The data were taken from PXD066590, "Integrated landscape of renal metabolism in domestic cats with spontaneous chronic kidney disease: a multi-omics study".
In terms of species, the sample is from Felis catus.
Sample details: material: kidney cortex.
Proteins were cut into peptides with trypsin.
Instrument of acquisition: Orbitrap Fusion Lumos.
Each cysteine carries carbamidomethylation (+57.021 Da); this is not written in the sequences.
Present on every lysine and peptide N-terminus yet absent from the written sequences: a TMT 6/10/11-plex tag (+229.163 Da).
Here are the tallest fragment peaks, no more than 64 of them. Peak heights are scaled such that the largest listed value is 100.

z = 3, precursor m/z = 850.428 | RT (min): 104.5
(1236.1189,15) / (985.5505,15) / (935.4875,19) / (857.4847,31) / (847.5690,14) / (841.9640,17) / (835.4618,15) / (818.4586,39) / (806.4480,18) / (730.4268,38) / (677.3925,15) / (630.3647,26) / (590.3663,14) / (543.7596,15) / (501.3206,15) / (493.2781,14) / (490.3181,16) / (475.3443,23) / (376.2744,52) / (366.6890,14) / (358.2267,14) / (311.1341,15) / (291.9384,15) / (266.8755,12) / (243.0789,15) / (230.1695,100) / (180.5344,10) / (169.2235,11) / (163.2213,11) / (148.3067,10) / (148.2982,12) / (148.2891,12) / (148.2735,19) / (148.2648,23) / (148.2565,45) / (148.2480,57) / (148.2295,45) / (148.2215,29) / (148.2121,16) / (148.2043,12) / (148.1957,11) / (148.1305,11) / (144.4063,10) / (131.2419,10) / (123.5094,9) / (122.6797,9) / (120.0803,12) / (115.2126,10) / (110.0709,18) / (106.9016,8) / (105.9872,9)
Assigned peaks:
  230.1695 intact tag
  376.2744 y1
  475.3443 y2
  501.3206 a3
  590.3663 y3
  630.3647 b4
  677.3925 y4
  806.4480 y5
  857.4847 b6
  935.4875 y6
  985.5505 b8
What it could be:
1) VEATVQAGAGEGEWEESDVK (fairly confident, 90%)
Chemical formula: C104[13C]8H175N25[15N]2O40 | Theoretical neutral mass: 2548.2699 Da | Intensity explained: 32% | Cleavages seen: 9 of 19 | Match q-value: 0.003 | Source protein: AHNAK nucleoprotein (AHNAK, A0ABI8ARF9) | Position in protein: 5600-5619 | Measured neutral mass: 2548.262 Da | Residues whose order the peaks leave open: V1-T4, V5-Q6, A7-G8, A9-W14